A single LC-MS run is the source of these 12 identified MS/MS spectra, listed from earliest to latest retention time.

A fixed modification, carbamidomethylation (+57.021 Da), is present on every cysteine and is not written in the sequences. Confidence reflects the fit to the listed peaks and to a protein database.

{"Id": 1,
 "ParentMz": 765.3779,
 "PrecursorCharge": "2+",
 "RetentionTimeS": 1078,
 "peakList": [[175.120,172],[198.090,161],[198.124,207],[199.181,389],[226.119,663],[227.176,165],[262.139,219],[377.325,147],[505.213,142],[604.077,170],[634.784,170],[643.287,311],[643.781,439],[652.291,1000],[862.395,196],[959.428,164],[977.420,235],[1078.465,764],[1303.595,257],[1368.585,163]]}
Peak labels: [(262.139, "y2 +DK"), (862.395, "y7"), (977.420, "y8 +D"), (1078.465, "y9 +T"), (1303.595, "y11 +PQ"), (652.291, "y11^2"), (227.176, "b2 +LL"), (643.287, "y11-18^2"), (643.781, "y11-17^2"), (199.181, "a2"), (198.124, "PQ-28 internal"), (226.119, "PQ internal")]
Peptide candidates:
1) LLPQTDQTQENDK | highly likely
Modified residues: none
Formula: C63H104N18O26
Monoisotopic mass: 1528.7369 Da
Cleavages seen: 5 of 12

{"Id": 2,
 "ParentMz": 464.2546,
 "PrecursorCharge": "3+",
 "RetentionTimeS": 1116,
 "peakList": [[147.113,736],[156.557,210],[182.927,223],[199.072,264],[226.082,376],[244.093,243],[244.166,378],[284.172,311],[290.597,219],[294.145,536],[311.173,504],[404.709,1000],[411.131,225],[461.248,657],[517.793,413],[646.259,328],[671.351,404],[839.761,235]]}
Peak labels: [(147.113, "y1 +K"), (284.172, "y2 +H"), (671.351, "y6"), (404.709, "y7^2 +H"), (517.793, "y9^2 +LL"), (244.093, "b2 +EN"), (461.248, "b8^2"), (226.082, "b2-18")]
Peptide candidates:
1) ENILLHNSSVHK | almost certain
Modified residues: none
Formula: C60H99N19O19
Monoisotopic mass: 1389.7365 Da
Cleavages seen: 7 of 11

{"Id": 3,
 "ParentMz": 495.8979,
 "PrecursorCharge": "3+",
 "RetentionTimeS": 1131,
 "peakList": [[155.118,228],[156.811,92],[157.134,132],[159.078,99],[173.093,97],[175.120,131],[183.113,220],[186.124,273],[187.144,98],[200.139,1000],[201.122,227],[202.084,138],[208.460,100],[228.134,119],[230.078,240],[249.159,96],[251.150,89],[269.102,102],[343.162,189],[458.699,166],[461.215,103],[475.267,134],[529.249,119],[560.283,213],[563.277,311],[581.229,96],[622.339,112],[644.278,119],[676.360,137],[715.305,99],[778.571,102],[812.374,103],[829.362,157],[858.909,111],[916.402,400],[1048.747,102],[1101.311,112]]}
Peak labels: [(529.249, "y4"), (644.278, "y5 +D"), (829.362, "y7 +NA"), (916.402, "y8 +S"), (458.699, "y8^2"), (228.134, "b2 +NI"), (200.139, "a2"), (343.162, "IND internal")]
Peptide candidates:
1) NINDLSNADHMNK | highly likely
Modified residues: none
Formula: C59H96N20O23S
Monoisotopic mass: 1484.6678 Da
Cleavages seen: 5 of 12

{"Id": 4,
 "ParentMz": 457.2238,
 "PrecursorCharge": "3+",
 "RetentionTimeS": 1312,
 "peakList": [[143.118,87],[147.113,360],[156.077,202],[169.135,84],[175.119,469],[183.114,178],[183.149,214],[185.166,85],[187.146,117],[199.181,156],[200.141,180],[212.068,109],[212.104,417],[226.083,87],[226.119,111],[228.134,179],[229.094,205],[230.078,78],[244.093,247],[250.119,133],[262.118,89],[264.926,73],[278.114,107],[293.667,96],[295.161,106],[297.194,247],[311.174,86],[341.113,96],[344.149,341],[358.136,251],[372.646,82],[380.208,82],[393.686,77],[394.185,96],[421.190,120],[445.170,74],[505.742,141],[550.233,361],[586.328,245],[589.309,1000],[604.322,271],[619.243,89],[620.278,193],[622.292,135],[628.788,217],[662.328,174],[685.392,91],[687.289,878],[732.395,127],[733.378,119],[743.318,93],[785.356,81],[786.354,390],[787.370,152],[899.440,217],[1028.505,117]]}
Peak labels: [(175.119, "y1 +R"), (421.190, "y3 +MD"), (550.233, "y4 +E"), (687.289, "y5 +H"), (344.149, "y5^2"), (786.354, "y6 +V"), (393.686, "y6^2"), (899.440, "y7 +L"), (628.788, "y10^2 +NNE"), (228.134, "b2 +IN"), (505.742, "y8-18^2"), (620.278, "y10-17^2"), (200.141, "a2"), (358.136, "NNE internal")]
Peptide candidates:
1) INNELVHEMDR | almost certain
Modified residues: none
Formula: C56H92N18O20S
Monoisotopic mass: 1368.6456 Da
Cleavages seen: 8 of 10

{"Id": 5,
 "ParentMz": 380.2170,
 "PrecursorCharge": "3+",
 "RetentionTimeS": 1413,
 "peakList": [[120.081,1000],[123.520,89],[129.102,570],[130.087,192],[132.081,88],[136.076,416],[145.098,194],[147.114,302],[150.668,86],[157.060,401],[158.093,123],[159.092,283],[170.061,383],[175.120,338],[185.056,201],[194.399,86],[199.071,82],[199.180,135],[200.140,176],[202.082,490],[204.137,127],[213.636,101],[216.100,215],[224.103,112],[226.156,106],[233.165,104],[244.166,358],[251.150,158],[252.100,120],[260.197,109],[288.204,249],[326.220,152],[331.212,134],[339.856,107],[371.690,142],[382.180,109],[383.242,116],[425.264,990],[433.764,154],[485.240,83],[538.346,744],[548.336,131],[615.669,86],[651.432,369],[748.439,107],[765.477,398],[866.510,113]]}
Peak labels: [(175.120, "y1 +R"), (288.204, "y2 +I"), (425.264, "y3 +H"), (538.346, "y4 +I"), (651.432, "y5 +L"), (326.220, "y5^2"), (765.477, "y6 +N"), (383.242, "y6^2"), (433.764, "y7^2 +T"), (202.082, "b2 +SN"), (158.093, "y1-17"), (185.056, "b2-17"), (216.100, "TN internal"), (251.150, "IH internal")]
Peptide candidates:
1) SNATNLIHIR | almost certain
Modified residues: none
Formula: C48H83N17O15
Monoisotopic mass: 1137.6255 Da
Cleavages seen: 8 of 9

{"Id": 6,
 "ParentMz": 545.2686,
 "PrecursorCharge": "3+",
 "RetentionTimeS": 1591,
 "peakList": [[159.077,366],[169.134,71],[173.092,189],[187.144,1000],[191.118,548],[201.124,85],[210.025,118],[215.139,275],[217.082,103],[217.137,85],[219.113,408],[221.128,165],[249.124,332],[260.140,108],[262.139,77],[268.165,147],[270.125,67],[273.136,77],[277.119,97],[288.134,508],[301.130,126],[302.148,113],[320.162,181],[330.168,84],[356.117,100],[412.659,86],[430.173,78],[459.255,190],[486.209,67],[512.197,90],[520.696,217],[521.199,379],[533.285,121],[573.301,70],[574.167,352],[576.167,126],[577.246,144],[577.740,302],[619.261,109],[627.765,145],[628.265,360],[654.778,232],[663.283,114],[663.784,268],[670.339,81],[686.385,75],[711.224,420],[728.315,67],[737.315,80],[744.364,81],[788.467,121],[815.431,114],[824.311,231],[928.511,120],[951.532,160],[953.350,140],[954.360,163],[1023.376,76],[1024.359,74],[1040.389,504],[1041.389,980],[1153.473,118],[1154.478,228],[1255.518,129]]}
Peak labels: [(459.255, "y4"), (573.301, "y5 +N"), (686.385, "y6 +L"), (815.431, "y7 +E"), (928.511, "y8 +L"), (533.285, "y9^2 +H"), (277.119, "b2 +FE"), (173.092, "y3-17^2"), (221.128, "y4-18^2"), (670.339, "y11-18^2"), (249.124, "a2")]
Peptide candidates:
1) FEEYHLELNPSQK | highly likely
Modified residues: none
Formula: C74H108N18O24
Monoisotopic mass: 1632.7784 Da
Cleavages seen: 7 of 12

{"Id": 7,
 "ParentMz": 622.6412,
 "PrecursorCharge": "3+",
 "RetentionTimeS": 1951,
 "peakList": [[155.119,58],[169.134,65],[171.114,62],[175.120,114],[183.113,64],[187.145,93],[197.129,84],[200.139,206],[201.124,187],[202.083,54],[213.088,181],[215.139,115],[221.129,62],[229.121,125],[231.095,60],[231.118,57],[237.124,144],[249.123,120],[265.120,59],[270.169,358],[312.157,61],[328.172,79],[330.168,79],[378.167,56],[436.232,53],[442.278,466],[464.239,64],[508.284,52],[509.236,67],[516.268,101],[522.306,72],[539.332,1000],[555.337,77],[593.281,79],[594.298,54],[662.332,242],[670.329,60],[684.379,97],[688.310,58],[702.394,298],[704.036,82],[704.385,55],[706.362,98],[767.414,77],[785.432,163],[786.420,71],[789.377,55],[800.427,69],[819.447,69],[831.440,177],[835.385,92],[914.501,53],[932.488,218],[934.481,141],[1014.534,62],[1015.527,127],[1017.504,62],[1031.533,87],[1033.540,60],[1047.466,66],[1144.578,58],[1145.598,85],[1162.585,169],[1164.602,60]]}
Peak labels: [(464.239, "y4"), (593.281, "y5 +E"), (706.362, "y6 +L"), (819.447, "y7 +L"), (934.481, "y8 +D"), (1031.533, "y9 +P"), (516.268, "y9^2"), (688.310, "b6"), (835.385, "b7 +F"), (1047.466, "b9 +PD")]
Peptide candidates:
1) KIDDESFPDLLESTEK | highly likely
Modified residues: none
Formula: C81H128N18O32
Monoisotopic mass: 1864.8942 Da
Cleavages seen: 7 of 15
Probably mixed in: KPMVVETFTEYPPLGR, 3+, precursor 622.00. Ions: y1 175.120, y4 442.278, y5 539.332, b5 555.337, b6 684.379, y6 702.394, y7 831.440, b8 932.488, b9 1033.540, b10 1162.585

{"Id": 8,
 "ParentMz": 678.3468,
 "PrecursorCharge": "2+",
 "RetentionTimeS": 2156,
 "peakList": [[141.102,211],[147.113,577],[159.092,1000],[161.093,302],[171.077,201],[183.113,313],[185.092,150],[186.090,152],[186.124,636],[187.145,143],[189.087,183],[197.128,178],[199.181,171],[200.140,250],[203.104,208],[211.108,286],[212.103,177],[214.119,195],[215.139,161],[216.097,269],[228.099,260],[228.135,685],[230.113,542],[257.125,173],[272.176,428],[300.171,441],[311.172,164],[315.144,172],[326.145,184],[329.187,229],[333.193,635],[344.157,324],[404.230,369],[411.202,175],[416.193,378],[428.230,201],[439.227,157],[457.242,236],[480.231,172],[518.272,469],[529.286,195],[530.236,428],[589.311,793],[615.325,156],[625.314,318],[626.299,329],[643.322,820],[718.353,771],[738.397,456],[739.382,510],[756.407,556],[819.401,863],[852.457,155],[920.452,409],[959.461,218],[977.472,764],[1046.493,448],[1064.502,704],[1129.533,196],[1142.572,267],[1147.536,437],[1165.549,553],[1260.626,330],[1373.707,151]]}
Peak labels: [(147.113, "y1 +K"), (1142.572, "y9"), (214.119, "b2 +NV"), (819.401, "b7"), (186.124, "a2")]
Peptide candidates:
1) NVEESLFNYIK | highly likely
Modified residues: none
Formula: C62H94N14O20
Monoisotopic mass: 1354.6769 Da
Cleavages seen: 3 of 10
Probably mixed in: INTQWLLTSGTTEANAWK, 3+, precursor 678.68. Ions: b2 228.135, y2 333.193, y3 404.230, b4 457.242, y4 518.272, y5 589.311, b5 643.322, y6 718.353, b6 756.407, y8 920.452, y9 977.472, y10 1064.502, y11 1165.549

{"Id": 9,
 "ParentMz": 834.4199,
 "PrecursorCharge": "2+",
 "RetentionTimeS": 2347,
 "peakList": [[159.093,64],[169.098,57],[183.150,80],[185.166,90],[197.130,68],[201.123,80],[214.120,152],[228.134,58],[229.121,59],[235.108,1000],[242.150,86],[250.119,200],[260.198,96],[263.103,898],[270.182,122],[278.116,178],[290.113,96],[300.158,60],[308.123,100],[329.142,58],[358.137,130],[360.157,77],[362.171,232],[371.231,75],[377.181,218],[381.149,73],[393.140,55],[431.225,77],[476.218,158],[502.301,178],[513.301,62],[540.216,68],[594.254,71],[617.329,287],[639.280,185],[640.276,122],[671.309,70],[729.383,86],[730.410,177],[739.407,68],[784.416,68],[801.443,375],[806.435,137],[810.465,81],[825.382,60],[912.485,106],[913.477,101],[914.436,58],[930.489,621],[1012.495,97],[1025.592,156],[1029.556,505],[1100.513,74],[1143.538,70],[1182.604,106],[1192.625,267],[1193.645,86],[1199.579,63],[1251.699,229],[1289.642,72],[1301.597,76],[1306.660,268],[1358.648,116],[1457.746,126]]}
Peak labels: [(260.198, "y2 +IK"), (502.301, "y4 +NQ"), (617.329, "y5 +D"), (730.410, "y6 +I"), (801.443, "y7 +A"), (930.489, "y8 +E"), (1029.556, "y9 +V"), (1192.625, "y10 +Y"), (1306.660, "y11 +N"), (263.103, "b2 +DF"), (362.171, "b3 +V"), (476.218, "b4 +N"), (639.280, "b5 +Y"), (371.231, "y3-17"), (784.416, "y7-17"), (912.485, "y8-18"), (913.477, "y8-17"), (1289.642, "y11-17"), (235.108, "a2"), (201.123, "VE-28 internal"), (214.120, "VN internal"), (229.121, "VE internal"), (242.150, "QI internal"), (250.119, "NY-28 internal"), (278.116, "NY internal"), (300.158, "VEA internal"), (358.137, "DNQ internal"), (377.181, "VNY internal")]
Peptide candidates:
1) DFVNYVEAIDNQIK | almost certain
Modified residues: none
Formula: C75H114N18O25
Monoisotopic mass: 1666.8203 Da
Cleavages seen: 10 of 13

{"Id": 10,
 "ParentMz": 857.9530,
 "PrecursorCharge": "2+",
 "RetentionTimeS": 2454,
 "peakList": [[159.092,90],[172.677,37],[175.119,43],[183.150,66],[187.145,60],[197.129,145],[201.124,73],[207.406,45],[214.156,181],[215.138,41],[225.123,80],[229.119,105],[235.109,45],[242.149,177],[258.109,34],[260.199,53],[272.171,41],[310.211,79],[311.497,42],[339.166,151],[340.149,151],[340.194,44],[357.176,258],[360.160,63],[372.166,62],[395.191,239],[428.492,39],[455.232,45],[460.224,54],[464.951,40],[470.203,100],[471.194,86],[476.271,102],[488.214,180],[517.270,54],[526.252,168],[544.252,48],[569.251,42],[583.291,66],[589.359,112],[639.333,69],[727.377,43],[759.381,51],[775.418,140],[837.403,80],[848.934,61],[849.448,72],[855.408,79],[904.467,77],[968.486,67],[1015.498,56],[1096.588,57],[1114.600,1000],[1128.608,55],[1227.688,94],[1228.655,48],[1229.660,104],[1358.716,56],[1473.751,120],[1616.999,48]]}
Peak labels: [(260.199, "y2 +IK"), (476.271, "y4 +SE"), (589.359, "y5 +I"), (775.418, "y7 +AD"), (904.467, "y8 +E"), (1114.600, "y10 +PL"), (1227.688, "y11 +L"), (1358.716, "y12 +M"), (1473.751, "y13 +D"), (242.149, "b2 +QL"), (357.176, "b3 +D"), (488.214, "b4 +M"), (1096.588, "y10-18"), (225.123, "b2-17"), (339.166, "b3-18"), (340.149, "b3-17"), (470.203, "b4-18"), (471.194, "b4-17"), (583.291, "b5-18"), (214.156, "a2"), (460.224, "a4"), (848.934, "p-18^2"), (849.448, "p-17^2"), (201.124, "IS internal"), (229.119, "LD internal"), (360.160, "LDM internal"), (526.252, "PLEAD internal"), (639.333, "PLEADI internal")]
Peptide candidates:
1) QLDMLPLEADISEIK | almost certain
Modified residues: none
Formula: C75H127N17O26S
Monoisotopic mass: 1713.8859 Da
Cleavages seen: 9 of 14

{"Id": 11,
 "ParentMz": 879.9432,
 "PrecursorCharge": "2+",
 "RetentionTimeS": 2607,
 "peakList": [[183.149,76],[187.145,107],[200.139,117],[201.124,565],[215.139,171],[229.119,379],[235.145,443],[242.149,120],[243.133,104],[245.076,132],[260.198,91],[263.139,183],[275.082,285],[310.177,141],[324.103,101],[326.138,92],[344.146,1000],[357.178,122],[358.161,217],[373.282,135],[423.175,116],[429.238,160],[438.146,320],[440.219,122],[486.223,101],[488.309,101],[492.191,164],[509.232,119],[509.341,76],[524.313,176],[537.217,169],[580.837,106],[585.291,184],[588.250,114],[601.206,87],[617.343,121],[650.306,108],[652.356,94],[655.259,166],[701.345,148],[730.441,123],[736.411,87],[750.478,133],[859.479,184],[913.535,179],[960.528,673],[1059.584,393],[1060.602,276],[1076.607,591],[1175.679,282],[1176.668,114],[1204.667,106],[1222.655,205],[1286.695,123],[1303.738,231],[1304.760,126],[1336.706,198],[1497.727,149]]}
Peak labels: [(260.198, "y2 +IK"), (373.282, "y3 +L"), (488.309, "y4 +D"), (617.343, "y5 +E"), (730.441, "y6 +I"), (859.479, "y7 +E"), (960.528, "y8 +T"), (1059.584, "y9 +V"), (1222.655, "y10 +Y"), (1336.706, "y11 +N"), (263.139, "b2 +VY"), (423.175, "b3 +C"), (537.217, "b4 +N"), (1204.667, "y10-18"), (235.145, "a2"), (358.161, "IED internal"), (438.146, "YCN internal"), (601.206, "YCNY internal")]
Peptide candidates:
1) VYCNYVTEIEDLIK | highly likely
Modified residues: only the fixed ones
Formula: C79H123N17O26S
Monoisotopic mass: 1757.8546 Da
Cleavages seen: 11 of 13
Probably mixed in: VEDIQVYYLLTLYK, 2+, precursor 880.49. Ions: b2 229.119, y2 310.177, b3 344.146, y4 524.313, b5 585.291, y6 750.478, y8 1076.607, y9 1175.679, y10 1303.738

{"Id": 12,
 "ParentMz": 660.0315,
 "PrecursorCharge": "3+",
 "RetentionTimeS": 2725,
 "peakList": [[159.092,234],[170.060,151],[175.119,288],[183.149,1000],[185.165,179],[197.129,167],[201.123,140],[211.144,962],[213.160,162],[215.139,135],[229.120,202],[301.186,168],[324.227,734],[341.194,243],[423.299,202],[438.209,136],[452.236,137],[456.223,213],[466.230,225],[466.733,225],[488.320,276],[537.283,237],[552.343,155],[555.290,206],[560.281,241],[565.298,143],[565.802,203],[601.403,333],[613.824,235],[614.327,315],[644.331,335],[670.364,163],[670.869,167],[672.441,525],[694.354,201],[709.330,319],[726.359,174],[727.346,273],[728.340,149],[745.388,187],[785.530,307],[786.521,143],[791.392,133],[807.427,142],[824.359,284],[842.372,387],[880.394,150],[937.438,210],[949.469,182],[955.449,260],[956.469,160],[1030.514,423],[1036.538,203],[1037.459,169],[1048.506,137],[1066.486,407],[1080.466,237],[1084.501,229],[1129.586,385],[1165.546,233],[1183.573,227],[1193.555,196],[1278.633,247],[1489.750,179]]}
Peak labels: [(175.119, "y1 +R"), (488.320, "y4 +TVL"), (601.403, "y5 +L"), (672.441, "y6 +A"), (785.530, "y7 +L"), (880.394, "b7"), (1080.466, "b9 +AE"), (1193.555, "b10 +I")]
Peptide candidates:
1) KDMTFEQAEILALTVLR | highly likely
Modified residues: none
Formula: C88H148N22O27S
Monoisotopic mass: 1977.0605 Da
Cleavages seen: 7 of 16

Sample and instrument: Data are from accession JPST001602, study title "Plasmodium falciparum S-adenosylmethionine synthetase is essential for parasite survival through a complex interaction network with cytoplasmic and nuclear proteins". Sample details: organism: Plasmodium falciparum; strain: NF54; extract: streptavidin pull-down of biotinylated proteins; method: nanoLC-MS/MS Orbitrap Exploris 480 DDA positive mode. Digestion enzyme: trypsin. Fragmentation was carried out by HCD.